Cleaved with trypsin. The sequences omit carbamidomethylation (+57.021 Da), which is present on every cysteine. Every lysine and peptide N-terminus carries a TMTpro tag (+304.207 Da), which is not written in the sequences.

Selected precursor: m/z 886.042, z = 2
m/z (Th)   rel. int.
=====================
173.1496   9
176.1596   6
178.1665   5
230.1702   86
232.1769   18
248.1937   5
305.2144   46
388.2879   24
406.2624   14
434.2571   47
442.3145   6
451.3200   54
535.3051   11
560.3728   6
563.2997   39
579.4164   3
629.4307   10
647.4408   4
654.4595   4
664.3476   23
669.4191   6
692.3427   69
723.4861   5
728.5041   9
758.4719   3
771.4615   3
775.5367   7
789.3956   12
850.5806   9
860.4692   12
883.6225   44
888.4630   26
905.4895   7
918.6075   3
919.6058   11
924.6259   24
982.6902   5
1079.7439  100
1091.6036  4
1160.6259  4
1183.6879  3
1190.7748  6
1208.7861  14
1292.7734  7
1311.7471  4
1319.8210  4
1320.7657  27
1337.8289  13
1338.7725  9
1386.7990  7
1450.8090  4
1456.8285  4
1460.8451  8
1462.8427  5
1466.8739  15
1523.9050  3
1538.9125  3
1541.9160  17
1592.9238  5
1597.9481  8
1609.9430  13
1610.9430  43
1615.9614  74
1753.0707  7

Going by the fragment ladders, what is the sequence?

From precursor m/z 886.042 and charge 2+, the neutral mass comes to 1770.069 Da.

The y-ion series, read from the C-terminus, with a start of 19.018 (water plus a proton):
y1 451.3200: +432.3022 = K(+304.21)
y2 883.6225: +432.3025 = K(+304.21)
y3 982.6902: +99.0677 = V
y4 1079.7439: +97.0537 = P
y5 1208.7861: +129.0422 = E
y6 1337.8289: +129.0428 = E
What is left from the last y ion to MH+: 433.25 = E with the terminal +304.21

From the N-terminus, the b series, with one proton (1.007) as its origin:
b1 434.2571: +433.2498 = E with the terminal +304.21
b2 563.2997: +129.0426 = E
b3 692.3427: +129.0430 = E
b4 789.3956: +97.0529 = P
b5 888.4630: +99.0674 = V
b6 1320.7657: +432.3027 = K(+304.21)
MH+ minus water minus the last b ion: 432.30 = K(+304.21)

The match is EEEPVKK (calculated mass 1770.071 Da).

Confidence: 0.99
Peak assignments: 451.3200 -> y1; 883.6225 -> y2; 982.6902 -> y3; 1079.7439 -> y4; 1208.7861 -> y5; 1337.8289 -> y6; 669.4191 -> y6(2+); 434.2571 -> b1; 563.2997 -> b2; 692.3427 -> b3; 789.3956 -> b4; 888.4630 -> b5; 1320.7657 -> b6; 1190.7748 -> y5-H2O; 1319.8210 -> y6-H2O; 406.2624 -> a1; 535.3051 -> a2; 664.3476 -> a3; 860.4692 -> a5; 1292.7734 -> a6; 629.4307 -> internal PVK; 758.4719 -> internal EPVK; 305.2144 -> tag ion